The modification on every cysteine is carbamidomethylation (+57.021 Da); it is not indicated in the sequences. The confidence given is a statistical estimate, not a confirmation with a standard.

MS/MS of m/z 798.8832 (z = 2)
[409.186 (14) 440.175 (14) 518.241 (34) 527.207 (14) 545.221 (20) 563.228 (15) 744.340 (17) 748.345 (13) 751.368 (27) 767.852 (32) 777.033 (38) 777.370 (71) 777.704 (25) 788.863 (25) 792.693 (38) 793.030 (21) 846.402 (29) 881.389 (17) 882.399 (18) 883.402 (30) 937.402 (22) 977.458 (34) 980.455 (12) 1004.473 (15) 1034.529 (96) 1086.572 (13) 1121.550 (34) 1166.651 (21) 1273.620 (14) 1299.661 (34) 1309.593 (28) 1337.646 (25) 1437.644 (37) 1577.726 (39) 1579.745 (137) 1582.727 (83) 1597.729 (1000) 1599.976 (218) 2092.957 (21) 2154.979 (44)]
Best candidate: GTTSESPSVTQLSM(ox)R
Confidence: 90%
Elemental formula: C63H109N19O27S
Monoisotopic mass: 1595.7461 Da
Precursor mass error: +3.6 ppm
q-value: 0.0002
Protein: Nuclear receptor coactivator 7 (Ncoa7, Q6DFV7)
Location: 384-398
Precursor neutral mass: 1595.752 Da
Order not shown by the fragments: G1-T3, S4-E5, P7-V9, T10-L12, S13-R15
Fragment matches: 409.186 is y3 | 751.368 is y6 | 1034.529 is y9 | 1121.550 is y10 | 1337.646 is y12 | 563.228 is b6 | 545.221 is b6-18
Likely also present: THM(ox)QDLKDVTNNVHYENYR, charge 3, m/z 798.37; its peaks: 881.389 is y6 | 980.455 is y7 | 1309.593 is y10 | 2154.979 is y17

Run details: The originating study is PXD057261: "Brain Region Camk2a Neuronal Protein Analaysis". organism=Mus musculus. The sample: extract: BONCAT-labelled protein enrichment (DBCO beads). Proteins were cut into peptides with trypsin. Spectra from timsTOF Pro.